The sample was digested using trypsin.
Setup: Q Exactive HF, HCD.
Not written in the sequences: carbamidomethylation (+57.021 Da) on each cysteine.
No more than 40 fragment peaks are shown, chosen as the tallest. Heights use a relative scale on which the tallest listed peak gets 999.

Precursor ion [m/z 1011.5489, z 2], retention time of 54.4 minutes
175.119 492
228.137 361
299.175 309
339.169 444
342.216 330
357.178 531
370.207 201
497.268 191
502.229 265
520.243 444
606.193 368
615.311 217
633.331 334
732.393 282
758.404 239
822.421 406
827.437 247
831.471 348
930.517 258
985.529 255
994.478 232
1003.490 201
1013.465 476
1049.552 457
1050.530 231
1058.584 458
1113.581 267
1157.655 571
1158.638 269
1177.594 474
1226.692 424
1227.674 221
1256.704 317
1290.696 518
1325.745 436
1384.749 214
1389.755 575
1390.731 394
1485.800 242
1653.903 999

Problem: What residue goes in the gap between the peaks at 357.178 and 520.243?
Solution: Between the peaks lies a gap of 163.065, matching tyrosine (Y), for which the residue mass is 163.063.

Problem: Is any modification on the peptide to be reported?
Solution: Yes, the peptide carries oxidation on M13.

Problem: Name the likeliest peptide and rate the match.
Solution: EVQYIVLQNIATM(ox)SIQR (prob. 99%)

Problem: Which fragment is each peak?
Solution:
175.119  y1
299.175  internal-NIA
339.169  b3-H2O
357.178  b3
502.229  b4-H2O
520.243  b4
615.311  b5-H2O
633.331  b5
732.393  b6
822.421  y7
1049.552  y9
1177.594  y10
1226.692  y11-CH4SO
1290.696  y11
1389.755  y12
1485.800  y13-NH3

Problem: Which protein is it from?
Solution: AP-3 complex subunit beta-1 (AP3B1, O00203), residues 348 to 364.

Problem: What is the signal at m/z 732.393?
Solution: The ion b6 gives the peak at m/z 732.393; it corresponds to the first 6 residues (EVQYIV), charge 1+.

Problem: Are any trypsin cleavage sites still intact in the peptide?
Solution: None were missed.